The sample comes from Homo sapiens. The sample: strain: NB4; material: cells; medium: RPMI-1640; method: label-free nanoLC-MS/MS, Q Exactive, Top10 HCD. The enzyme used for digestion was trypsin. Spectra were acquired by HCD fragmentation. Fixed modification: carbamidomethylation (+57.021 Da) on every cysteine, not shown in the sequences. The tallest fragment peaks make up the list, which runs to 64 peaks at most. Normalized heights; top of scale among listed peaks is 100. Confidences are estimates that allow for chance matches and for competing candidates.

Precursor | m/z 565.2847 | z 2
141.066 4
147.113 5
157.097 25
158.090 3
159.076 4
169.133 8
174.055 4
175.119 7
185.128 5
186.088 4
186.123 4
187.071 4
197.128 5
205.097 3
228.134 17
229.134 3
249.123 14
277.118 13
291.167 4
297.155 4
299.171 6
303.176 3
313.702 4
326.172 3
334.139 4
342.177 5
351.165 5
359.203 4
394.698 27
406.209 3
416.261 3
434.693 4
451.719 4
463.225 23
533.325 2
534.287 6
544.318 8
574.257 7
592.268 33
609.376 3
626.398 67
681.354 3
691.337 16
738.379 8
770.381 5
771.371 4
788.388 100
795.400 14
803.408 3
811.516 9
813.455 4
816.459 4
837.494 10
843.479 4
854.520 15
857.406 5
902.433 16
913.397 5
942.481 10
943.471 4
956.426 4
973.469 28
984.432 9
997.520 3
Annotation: y1 +R (175.119) | y5 (463.225) | y6 +E (592.268) | y7 +V (691.337) | y8 +P (788.388) | y8^2 (394.698) | y9 +N (902.433) | y9^2 (451.719) | y10 +A (973.469) | b1 +[Carbamyl]-I (157.097) | b2 +A (228.134) | b3 +N (342.177) | y1-NH3 (158.090) | y6-H2O (574.257) | y8-H2O (770.381) | EG-CO internal (159.076) | PV-CO internal (169.133) | AN internal (186.088) | EG internal (187.071) | PV internal (197.128) | PVE internal (326.172)
First choice: [Carbamyl]-IANPVEGSSGR
Chance of being right: 99%
Next best: none
PTMs: carbamylation on the N-terminus; Precursor error: +2.2 ppm; Matched intensity: 53%; Protein: Poly(rC)-binding protein 1 (PCBP1, Q15365); Position in protein: 315-325; Species: Homo sapiens; Observed mass: 1128.555 Da; Residues whose order the peaks leave open: G7-G10